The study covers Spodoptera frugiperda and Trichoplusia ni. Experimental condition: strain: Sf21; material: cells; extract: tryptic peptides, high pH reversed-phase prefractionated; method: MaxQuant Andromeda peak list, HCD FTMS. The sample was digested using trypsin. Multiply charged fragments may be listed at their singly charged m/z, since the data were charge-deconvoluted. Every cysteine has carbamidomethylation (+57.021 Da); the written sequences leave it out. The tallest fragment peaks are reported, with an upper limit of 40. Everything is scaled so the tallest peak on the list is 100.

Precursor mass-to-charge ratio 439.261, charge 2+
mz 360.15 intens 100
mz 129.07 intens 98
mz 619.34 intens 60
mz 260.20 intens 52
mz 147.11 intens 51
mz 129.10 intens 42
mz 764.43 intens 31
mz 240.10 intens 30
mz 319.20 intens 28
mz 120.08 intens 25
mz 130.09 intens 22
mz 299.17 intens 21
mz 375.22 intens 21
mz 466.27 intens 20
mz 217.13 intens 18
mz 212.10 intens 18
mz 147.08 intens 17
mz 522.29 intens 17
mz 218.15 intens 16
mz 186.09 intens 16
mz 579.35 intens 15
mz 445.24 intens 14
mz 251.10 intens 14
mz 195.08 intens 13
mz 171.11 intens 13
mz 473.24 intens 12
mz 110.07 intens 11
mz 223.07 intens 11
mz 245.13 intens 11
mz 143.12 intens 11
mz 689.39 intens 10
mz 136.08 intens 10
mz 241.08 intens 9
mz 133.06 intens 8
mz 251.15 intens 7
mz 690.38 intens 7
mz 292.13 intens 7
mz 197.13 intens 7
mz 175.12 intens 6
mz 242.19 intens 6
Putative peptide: LGQLFTAK
Estimated probability: 0.90
Next best: IGQLFTAK - 0.10
These differ only by I and L, which have the same mass.
Molecular formula: C41H68N10O11; Share of listed intensity explained: 35%; Backbone bonds with an ion: 7 of 7; Specificity: one end was not made by the enzyme; Order not fixed by the main ion series: none
Peak annotations (top candidate): 147.11 (y1+), 129.10 (y1-H2O+), 764.43 (y7+), 319.20 (y3+), 120.08 (imm F), 130.09 (y1-NH3+), 299.17 (b3+), 466.27 (y4+), 218.15 (y2+), 579.35 (y5+), 171.11 (b2+), 143.12 (a2+), 689.39 (y6-H2O+), 690.38 (y6-NH3+)